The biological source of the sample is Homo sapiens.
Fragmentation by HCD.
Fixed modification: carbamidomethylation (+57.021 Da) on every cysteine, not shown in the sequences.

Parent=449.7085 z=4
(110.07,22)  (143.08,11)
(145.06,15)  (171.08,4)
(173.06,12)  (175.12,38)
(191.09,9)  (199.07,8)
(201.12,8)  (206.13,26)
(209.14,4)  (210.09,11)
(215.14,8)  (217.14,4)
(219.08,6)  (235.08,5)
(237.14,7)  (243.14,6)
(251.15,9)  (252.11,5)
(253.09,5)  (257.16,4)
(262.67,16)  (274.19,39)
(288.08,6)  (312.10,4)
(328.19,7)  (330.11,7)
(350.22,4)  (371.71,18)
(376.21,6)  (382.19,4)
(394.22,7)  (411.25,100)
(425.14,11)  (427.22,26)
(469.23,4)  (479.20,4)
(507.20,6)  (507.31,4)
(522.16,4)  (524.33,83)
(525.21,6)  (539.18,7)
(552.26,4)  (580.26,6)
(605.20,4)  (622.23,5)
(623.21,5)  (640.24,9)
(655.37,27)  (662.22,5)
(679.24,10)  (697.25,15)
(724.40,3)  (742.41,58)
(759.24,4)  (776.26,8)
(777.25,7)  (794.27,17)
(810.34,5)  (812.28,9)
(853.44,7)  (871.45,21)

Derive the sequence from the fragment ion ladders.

The precursor sits at m/z 449.7085 with charge 4+, so the neutral mass is 1794.805 Da.

y ions read from the C-terminal end; the starting point is water plus a proton (19.018):
y1 175.12: +156.10 = R
y2 274.19: +99.07 = V
y3 411.25: +137.06 = H
y4 524.33: +113.08 = L/I
y5 655.37: +131.04 = M
y6 742.41: +87.04 = S
y7 871.45: +129.04 = E
Spacing between the final y ion and MH+: 924.36 = residues not identified by this step

b fragments, read from the N-terminus, starting with one proton (1.007):
b2 173.06: +172.05 = a gap, perhaps D + G
b ion 525.21: +352.15 = residues not identified by this step
b ion 640.24: +115.03 = D
b ion 697.25: +57.01 = G
b ion 812.28: +115.03 = D

Joining the ladders at b 812.28 and y 871.45: 113.09 = L/I

Combined: [172.05][352.15]DGDLESMLHVR. These steps give only the mass of each gap. Any L could be I.

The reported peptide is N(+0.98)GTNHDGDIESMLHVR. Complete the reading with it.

N(+0.98)G weighs 172.048, for the gap of 172.05.
TNH weighs 352.150, for the gap of 352.15.
The whole peptide comes to 1794.796 Da, against 1794.805 measured.

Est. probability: 98%
Peak labels:
m/z 175.12: y_1
m/z 274.19: y_2
m/z 411.25: y_3
m/z 206.13: y_3^2+
m/z 524.33: y_4
m/z 262.67: y_4^2+
m/z 655.37: y_5
m/z 328.19: y_5^2+
m/z 742.41: y_6
m/z 371.71: y_6^2+
m/z 871.45: y_7
m/z 173.06: b_2
m/z 525.21: b_5
m/z 640.24: b_6
m/z 697.25: b_7
m/z 812.28: b_8
m/z 257.16: y_2-NH3
m/z 394.22: y_3-NH3
m/z 507.31: y_4-NH3
m/z 724.40: y_6-H2O
m/z 853.44: y_7-H2O
m/z 427.22: y_7-H2O^2+
m/z 507.20: b_5-H2O
m/z 622.23: b_6-H2O
m/z 623.21: b_6-NH3
m/z 679.24: b_7-H2O
m/z 794.27: b_8-H2O
m/z 145.06: a_2
m/z 191.09: int(SM-CO)
m/z 209.14: int(HV-CO)
m/z 215.14: int(IE-CO)
m/z 219.08: int(SM)
m/z 237.14: int(HV)
m/z 243.14: int(IE)
m/z 251.15: int(LH)
m/z 252.11: int(NH)
m/z 253.09: int(HD)
m/z 288.08: int(DGD)
m/z 350.22: int(LHV)
m/z 382.19: int(MLH)
m/z 425.14: int(HDGD)
m/z 469.23: int(SMLH)
m/z 110.07: imm H